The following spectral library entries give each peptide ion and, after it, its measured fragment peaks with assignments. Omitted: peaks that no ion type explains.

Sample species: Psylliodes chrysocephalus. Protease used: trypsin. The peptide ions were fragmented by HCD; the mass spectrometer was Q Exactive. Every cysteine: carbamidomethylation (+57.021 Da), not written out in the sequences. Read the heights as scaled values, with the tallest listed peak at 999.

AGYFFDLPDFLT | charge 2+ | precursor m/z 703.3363
1) (102.06, 51) [y1-H2O]
2) (120.07, 350) [y1]
3) (120.08, 999) [imm F]
4) (136.08, 714) [imm Y]
5) (201.12, 173) [int. DL-CO]
6) (213.09, 353) [int. PD]
7) (215.14, 130) [y2-H2O]
8) (229.12, 91) [int. DL]
9) (233.15, 100) [y2]
10) (261.16, 103) [int. FL]
11) (292.13, 351) [b3]
12) (360.15, 623) [int. PDF]
13) (362.21, 45) [y3-H2O]
14) (376.19, 47) [int. FDL]
15) (410.17, 134) [int. FFD]
16) (411.20, 128) [a4]
17) (439.20, 101) [b4]
18) (473.24, 282) [int. FDLP]
19) (574.29, 121) [y5-H2O]
20) (592.30, 224) [y5]
21) (701.30, 50) [b6]
22) (814.37, 161) [b7]
23) (1026.46, 52) [b9]
Estimated probability: 0.99

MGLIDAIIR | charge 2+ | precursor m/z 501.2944
1) (86.10, 999) [imm L/I]
2) (104.05, 499) [imm M]
3) (143.12, 52) [int. GL-CO]
4) (161.07, 58) [a2]
5) (171.11, 35) [int. GL]
6) (175.12, 163) [y1]
7) (189.07, 558) [b2]
8) (199.18, 187) [int. LI-CO]
9) (201.12, 178) [int. ID-CO]
10) (227.18, 55) [int. LI]
11) (229.12, 50) [int. ID]
12) (274.16, 36) [a3]
13) (288.20, 66) [y2]
14) (300.16, 44) [int. IDA]
15) (302.15, 433) [b3]
16) (401.29, 53) [y3]
17) (472.32, 241) [y4]
18) (587.35, 709) [y5]
19) (700.43, 481) [y6]
20) (813.52, 70) [y7]
21) (870.54, 329) [y8]
Estimated probability: 0.99

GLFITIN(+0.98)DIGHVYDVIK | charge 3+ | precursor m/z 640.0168
1) (136.08, 146) [imm Y]
2) (143.12, 862) [a2]
3) (147.11, 390) [y1]
4) (171.11, 410) [b2]
5) (187.14, 953) [int. IT-CO]
6) (215.14, 402) [int. IT]
7) (233.16, 999) [int. LF-CO]
8) (260.20, 337) [y2]
9) (261.16, 294) [int. LF]
10) (263.14, 304) [int. VY]
11) (318.18, 842) [b3]
12) (359.27, 205) [y3]
13) (362.21, 184) [int. FIT]
14) (522.30, 190) [y9++]
15) (579.81, 158) [y10++]
16) (637.33, 980) [y11++]
17) (693.87, 474) [y12++]
18) (736.43, 160) [y6]
19) (744.39, 897) [y13++]
20) (800.93, 196) [y14++]
21) (873.48, 140) [y7]
22) (930.51, 440) [y8]
23) (1043.59, 202) [y9]
24) (1273.64, 604) [y11]
Estimated probability: 0.99